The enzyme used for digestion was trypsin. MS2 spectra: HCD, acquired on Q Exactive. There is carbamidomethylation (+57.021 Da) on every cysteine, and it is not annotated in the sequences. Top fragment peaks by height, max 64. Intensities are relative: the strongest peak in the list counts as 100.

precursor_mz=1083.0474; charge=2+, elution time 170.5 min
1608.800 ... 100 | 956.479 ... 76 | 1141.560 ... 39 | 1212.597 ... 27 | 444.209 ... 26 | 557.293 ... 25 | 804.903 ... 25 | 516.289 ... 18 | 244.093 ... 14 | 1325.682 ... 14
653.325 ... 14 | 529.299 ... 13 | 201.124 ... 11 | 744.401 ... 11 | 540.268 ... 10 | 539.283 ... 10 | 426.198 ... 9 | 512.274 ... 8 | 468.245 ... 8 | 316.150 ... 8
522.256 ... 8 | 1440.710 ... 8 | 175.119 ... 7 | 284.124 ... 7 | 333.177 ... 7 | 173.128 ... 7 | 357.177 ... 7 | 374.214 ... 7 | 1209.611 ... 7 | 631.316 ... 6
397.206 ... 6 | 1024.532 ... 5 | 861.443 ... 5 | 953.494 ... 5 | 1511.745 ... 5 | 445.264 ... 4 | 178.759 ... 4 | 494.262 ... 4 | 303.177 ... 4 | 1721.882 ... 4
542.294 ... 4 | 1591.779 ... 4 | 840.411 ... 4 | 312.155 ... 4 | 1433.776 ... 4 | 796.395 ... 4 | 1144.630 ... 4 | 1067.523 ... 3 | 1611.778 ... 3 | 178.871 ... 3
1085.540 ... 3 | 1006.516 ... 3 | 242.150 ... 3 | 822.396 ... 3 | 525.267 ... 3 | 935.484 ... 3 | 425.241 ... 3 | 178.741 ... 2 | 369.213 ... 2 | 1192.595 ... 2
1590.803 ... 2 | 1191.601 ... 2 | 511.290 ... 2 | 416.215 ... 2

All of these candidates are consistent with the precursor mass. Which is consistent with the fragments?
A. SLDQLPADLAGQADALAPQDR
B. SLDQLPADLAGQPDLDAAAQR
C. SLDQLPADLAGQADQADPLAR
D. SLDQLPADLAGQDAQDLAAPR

B = SLDQLPADLAGQPDLDAAAQR. Matched b and y ions by option: 19 for A, 24 for B, 19 for C and 19 for D.

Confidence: 0.99
Matched peaks: 175.119 = y1 | 303.177 = y2 | 374.214 = y3 | 516.289 = y5 | 631.316 = y6 | 744.401 = y7 | 956.479 = y9 | 1141.560 = y11 | 1212.597 = y12 | 1325.682 = y13 | 1440.710 = y14 | 1511.745 = y15 | 1608.800 = y16 | 804.903 = y16++ | 1721.882 = y17 | 861.443 = y17++ | 201.124 = b2 | 316.150 = b3 | 444.209 = b4 | 557.293 = b5 | 840.411 = b8 | 953.494 = b9 | 1024.532 = b10 | 1209.611 = b12 | 1591.779 = y16-NH3 | 796.395 = y16-NH3++ | 426.198 = b4-H2O | 539.283 = b5-H2O | 540.268 = b5-NH3 | 822.396 = b8-H2O | 935.484 = b9-H2O | 1006.516 = b10-H2O | 1191.601 = b12-H2O | 1192.595 = b12-NH3 | 173.128 = a2 | 416.215 = a4 | 529.299 = a5 | 242.150 = internal QL | 244.093 = internal DQ | 284.124 = internal PAD | 357.177 = internal LDQ | 397.206 = internal LPAD | 468.245 = internal PADLA | 525.267 = internal PADLAG